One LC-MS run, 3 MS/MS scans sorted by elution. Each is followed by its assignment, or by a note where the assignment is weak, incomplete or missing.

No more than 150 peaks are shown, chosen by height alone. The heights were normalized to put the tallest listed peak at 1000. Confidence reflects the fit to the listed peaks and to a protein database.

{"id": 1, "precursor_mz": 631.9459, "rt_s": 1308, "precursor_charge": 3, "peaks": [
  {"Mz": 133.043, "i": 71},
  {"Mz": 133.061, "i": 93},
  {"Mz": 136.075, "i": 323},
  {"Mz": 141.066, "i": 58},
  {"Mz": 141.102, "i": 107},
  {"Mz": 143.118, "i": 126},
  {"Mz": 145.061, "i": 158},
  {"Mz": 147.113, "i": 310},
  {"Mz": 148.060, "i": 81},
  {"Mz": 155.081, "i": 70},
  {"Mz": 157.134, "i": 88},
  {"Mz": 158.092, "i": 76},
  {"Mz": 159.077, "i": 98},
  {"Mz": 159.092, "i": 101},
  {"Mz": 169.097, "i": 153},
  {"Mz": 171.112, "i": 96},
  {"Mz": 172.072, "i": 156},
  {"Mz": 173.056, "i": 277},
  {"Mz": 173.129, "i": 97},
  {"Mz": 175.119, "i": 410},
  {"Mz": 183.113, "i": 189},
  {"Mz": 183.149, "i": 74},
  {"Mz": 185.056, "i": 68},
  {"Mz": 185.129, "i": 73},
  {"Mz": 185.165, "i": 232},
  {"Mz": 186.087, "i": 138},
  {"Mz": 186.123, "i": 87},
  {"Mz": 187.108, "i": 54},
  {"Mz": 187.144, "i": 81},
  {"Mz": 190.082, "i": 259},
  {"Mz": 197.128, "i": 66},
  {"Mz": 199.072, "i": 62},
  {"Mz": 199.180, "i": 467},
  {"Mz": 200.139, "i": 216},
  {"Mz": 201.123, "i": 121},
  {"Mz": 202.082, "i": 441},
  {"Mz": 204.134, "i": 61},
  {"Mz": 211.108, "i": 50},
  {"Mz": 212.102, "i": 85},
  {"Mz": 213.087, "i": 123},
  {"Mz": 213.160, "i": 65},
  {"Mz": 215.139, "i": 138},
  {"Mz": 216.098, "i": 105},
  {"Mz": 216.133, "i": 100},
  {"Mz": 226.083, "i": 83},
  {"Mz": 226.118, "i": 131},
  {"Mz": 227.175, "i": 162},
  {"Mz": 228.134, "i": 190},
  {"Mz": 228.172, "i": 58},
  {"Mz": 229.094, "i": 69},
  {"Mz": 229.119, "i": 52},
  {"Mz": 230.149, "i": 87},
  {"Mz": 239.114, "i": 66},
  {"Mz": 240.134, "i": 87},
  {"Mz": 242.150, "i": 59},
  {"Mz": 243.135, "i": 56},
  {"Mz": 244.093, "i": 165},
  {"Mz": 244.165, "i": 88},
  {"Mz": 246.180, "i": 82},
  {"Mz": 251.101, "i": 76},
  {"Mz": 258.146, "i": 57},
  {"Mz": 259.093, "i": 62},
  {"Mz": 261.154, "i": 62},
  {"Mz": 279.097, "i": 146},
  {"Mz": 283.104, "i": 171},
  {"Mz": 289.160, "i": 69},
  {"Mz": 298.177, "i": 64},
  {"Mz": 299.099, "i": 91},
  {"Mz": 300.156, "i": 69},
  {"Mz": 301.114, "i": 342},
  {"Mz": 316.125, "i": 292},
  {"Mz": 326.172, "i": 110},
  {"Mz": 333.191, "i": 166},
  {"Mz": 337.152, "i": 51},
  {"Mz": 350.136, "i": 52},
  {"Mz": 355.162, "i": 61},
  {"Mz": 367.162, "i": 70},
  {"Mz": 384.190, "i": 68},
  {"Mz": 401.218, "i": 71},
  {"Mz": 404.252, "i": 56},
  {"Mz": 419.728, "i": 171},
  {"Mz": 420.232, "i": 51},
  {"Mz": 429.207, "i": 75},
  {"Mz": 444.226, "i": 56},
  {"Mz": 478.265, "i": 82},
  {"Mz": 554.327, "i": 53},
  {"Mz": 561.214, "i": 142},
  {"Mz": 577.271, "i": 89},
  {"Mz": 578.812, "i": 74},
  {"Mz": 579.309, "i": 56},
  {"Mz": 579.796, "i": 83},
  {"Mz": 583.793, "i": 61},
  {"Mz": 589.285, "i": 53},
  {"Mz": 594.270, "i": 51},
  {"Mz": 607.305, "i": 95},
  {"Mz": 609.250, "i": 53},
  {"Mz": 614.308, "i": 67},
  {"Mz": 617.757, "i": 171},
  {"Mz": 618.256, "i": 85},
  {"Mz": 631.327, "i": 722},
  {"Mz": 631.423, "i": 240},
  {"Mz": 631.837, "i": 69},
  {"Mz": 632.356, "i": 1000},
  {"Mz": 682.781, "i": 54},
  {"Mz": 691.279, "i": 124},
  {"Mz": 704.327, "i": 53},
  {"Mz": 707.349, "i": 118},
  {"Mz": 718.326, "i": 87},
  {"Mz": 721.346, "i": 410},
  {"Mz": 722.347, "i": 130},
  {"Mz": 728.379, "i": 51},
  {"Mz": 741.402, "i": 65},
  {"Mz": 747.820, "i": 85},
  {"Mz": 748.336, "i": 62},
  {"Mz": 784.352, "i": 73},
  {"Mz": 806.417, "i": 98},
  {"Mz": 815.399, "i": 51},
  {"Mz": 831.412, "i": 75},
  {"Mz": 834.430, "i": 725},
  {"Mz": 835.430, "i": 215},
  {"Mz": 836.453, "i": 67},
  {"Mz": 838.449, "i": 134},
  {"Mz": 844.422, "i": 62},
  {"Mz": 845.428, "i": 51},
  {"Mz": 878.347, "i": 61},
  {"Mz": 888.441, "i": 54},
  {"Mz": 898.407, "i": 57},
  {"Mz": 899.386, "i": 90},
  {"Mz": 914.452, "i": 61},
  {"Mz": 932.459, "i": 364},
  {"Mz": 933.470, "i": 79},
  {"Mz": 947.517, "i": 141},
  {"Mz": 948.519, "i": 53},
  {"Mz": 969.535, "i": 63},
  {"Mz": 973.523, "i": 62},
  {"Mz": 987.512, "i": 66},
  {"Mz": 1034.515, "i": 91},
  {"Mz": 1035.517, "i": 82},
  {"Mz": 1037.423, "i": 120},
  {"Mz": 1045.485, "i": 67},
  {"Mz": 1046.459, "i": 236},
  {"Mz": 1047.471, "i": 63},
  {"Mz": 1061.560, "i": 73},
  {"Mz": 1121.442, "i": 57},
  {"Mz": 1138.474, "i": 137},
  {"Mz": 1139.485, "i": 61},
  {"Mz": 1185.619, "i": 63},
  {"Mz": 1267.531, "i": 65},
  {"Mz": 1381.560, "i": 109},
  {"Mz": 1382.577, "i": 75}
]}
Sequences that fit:
1) DGQVINETSQH(cam)HDDLE - 0.15
2) DGQVINETSQHH(cam)DDLE - 0.15
Same sequence; the site is what is uncertain.
Neutral mass: 1892.816 Da
Peaks accounted for, taking the likeliest candidate: 301.114 is b3 | 173.056 is b2 | 283.104 is b3-H2O | 145.061 is a2 | 1138.474 is y9 | 691.279 is y11++ | 1037.423 is y8 | 1381.560 is y11 | 747.820 is y12++ | 148.060 is y1 | 1139.485 is y9 isotope | 1121.442 is y9-NH3 | 243.135 is y2-H2O

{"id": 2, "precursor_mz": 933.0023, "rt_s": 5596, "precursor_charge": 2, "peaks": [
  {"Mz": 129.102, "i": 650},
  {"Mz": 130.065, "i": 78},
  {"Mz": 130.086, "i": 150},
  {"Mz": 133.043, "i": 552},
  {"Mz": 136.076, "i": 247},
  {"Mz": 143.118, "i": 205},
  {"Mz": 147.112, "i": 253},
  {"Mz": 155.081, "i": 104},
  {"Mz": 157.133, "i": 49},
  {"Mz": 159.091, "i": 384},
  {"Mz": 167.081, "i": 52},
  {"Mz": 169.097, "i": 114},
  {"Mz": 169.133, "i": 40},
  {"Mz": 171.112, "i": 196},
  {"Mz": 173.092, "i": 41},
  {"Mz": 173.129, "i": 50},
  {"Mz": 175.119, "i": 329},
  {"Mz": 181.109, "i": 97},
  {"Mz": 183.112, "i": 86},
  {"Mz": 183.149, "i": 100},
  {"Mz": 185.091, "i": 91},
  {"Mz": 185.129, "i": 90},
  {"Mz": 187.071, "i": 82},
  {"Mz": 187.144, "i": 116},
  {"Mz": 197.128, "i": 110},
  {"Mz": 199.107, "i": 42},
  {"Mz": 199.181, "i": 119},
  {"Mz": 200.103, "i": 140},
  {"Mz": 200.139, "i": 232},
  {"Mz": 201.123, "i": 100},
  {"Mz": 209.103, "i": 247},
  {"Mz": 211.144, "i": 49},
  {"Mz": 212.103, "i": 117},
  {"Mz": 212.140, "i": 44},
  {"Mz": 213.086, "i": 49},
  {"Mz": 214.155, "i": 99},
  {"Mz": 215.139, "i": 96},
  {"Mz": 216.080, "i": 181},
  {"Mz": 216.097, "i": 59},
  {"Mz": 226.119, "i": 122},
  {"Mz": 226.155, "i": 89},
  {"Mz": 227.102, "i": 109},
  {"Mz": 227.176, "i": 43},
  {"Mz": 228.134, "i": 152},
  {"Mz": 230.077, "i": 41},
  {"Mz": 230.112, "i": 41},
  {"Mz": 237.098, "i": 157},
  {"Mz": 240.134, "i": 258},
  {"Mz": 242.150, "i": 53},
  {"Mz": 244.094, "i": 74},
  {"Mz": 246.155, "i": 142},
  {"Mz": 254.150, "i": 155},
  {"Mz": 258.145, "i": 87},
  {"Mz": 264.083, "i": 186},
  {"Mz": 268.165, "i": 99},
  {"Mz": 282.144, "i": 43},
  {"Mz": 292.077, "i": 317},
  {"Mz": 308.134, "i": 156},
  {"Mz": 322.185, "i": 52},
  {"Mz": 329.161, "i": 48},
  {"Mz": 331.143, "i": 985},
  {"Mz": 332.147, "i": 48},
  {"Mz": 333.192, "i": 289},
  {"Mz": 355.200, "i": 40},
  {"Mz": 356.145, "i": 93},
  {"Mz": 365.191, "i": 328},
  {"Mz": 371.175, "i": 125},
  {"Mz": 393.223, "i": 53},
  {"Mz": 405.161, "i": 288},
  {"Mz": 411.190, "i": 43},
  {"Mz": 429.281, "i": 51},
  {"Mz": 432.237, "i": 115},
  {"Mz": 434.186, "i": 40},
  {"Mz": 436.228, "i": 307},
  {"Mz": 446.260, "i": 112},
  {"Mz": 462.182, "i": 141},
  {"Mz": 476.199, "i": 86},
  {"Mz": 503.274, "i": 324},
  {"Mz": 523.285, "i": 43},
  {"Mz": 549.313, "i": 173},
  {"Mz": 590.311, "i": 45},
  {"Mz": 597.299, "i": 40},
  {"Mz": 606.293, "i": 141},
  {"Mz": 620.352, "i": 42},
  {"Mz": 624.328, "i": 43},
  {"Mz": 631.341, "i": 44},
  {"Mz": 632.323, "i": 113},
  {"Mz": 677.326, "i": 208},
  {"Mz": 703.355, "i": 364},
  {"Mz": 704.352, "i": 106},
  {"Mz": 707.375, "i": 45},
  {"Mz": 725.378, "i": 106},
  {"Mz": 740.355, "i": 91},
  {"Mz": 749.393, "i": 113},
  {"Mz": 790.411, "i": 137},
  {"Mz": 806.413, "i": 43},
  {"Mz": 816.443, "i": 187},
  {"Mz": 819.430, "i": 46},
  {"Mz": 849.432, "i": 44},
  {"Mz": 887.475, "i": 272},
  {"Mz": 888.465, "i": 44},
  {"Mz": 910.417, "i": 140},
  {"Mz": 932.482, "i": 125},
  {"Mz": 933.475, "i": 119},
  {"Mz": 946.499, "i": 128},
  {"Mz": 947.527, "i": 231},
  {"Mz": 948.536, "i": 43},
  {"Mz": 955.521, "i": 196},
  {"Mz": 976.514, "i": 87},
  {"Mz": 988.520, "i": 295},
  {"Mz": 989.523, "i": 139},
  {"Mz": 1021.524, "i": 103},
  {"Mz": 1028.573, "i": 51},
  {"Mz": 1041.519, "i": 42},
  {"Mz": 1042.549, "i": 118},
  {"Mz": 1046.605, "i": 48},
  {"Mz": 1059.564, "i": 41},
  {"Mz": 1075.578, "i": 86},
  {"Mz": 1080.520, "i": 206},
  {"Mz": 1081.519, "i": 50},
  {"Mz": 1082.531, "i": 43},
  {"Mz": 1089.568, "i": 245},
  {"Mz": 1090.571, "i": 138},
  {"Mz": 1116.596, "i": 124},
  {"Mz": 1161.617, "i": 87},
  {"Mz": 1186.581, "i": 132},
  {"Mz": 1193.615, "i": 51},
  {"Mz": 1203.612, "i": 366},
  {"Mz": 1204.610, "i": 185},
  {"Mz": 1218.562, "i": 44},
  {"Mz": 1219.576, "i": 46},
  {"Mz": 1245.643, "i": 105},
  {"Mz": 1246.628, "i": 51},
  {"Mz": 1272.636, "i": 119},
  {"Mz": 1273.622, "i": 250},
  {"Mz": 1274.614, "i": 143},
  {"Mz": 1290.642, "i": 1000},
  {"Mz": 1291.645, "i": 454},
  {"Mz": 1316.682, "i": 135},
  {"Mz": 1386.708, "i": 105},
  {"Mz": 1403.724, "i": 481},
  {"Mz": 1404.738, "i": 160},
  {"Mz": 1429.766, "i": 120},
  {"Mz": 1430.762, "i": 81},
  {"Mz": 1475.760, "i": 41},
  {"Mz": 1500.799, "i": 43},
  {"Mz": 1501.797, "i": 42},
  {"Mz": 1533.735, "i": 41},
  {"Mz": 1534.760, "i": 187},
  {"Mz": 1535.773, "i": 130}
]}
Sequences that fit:
1) (cam)-VAHALAEGLGVIAC(cam)IGEK - 0.45
2) VAH(cam)ALAEGLGVIAC(cam)IGEK - 0.25
Same sequence; the site is what is uncertain.
Neutral mass: 1863.990 Da
Peaks accounted for, taking the likeliest candidate: 331.143 is internal-C(cam)IG | 129.102 is a1 | 133.043 is imm C(cam) | 365.191 is b3 | 436.228 is b4 | 147.112 is y1 | 200.139 is a2 | 677.326 is y6 | 549.313 is b5 | 228.134 is b2 | 130.086 is y1-NH3 | 606.293 is y5 | 790.411 is y7 | 1316.682 is y13 | 946.499 is y9 | 1116.596 is y11 | 1429.766 is y14 | 1042.549 is y10-NH3 | 749.393 is b7 | 446.260 is y4 | 1245.643 is y12 | 258.145 is y2-H2O | 976.514 is b10 | 1075.578 is b11 | 1430.762 is y14 isotope | 393.223 is internal-AHAL | 322.185 is internal-HAL | 332.147 is internal-C(cam)IG isotope | 819.430 is y16++ | 1500.799 is y15 | 806.413 is b8 | 1501.797 is y15 isotope | 620.352 is b6

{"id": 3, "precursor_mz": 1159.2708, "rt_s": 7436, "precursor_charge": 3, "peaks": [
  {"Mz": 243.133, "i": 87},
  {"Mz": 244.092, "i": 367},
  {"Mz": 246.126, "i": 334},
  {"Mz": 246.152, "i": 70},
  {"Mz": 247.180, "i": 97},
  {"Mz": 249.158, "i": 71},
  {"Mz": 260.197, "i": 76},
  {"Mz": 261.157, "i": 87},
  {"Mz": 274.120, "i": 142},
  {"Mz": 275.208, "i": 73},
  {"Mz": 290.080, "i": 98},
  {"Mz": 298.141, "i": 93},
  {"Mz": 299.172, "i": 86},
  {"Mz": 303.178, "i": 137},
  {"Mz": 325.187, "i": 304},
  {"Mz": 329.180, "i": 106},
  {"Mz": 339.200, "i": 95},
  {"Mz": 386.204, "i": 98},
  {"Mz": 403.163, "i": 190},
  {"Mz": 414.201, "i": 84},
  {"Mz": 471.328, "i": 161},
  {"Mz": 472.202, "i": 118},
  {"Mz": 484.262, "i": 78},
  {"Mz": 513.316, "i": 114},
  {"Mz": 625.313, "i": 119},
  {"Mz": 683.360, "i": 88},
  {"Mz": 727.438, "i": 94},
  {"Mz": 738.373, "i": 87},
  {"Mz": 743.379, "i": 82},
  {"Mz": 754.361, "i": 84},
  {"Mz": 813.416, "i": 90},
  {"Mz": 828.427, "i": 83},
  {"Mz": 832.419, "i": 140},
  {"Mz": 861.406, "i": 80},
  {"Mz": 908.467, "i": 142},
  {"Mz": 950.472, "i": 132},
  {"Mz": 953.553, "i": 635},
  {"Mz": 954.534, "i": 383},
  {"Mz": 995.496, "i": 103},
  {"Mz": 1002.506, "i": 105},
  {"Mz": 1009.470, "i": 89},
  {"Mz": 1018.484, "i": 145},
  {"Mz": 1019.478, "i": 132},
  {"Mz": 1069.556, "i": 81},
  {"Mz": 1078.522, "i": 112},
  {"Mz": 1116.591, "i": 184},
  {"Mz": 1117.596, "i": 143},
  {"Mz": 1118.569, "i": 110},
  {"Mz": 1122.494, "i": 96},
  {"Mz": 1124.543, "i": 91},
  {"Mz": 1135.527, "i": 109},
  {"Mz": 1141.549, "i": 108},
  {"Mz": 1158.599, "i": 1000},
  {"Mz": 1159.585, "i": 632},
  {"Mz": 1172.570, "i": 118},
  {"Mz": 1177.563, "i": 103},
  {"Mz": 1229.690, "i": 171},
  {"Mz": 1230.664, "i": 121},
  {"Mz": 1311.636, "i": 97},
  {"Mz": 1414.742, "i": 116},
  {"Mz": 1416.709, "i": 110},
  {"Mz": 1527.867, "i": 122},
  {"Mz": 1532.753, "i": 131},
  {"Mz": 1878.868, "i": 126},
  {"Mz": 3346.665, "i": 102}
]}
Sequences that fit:
1) ENFQNWLKDGTVLC(cam)ELINALYPEGQAPVKK isolated at M+1 - 0.80
2) ENFQN(deam)WLKDGTVLC(cam)ELINALYPEGQAPVKK - 0.05
Deamidation and a 13C precursor both add about 1 Da.
Neutral mass: 3474.791 Da (M+1 peak)
Peaks accounted for, taking the likeliest candidate: 953.553 is y9 | 244.092 is b2 | 403.163 is internal-LC(cam)E | 1116.591 is y10 | 1229.690 is y11 | 471.328 is y4 | 1117.596 is y10 isotope | 1527.867 is y14 | 1414.742 is y13 | 727.438 is y7 | 299.172 is internal-INA | 275.208 is y2

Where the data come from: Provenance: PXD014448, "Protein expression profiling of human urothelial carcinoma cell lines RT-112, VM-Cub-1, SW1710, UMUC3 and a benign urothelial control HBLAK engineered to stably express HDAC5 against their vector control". Species of origin: Homo sapiens. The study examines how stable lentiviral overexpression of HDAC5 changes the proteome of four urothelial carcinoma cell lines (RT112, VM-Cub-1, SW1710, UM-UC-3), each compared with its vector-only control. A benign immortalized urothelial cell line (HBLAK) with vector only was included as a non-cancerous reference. Cells lysed in urea/thiourea/CHAPS buffer, proteins stacked in acrylamide gel, in-gel trypsin digestion; label-free LC-MS on Ultimate 3000 RSLC with 2 h gradient and Q Exactive Plus, data-dependent top10; MaxQuant LFQ. Conditions of this sample: strain: SW1710; material: cultured cells; genotype: HDAC5 overexpression (lentiviral); health: urothelial carcinoma; medium: DMEM GlutaMAX with 10% fetal calf serum. Protein cleavage by trypsin. Fragmentation used: HCD.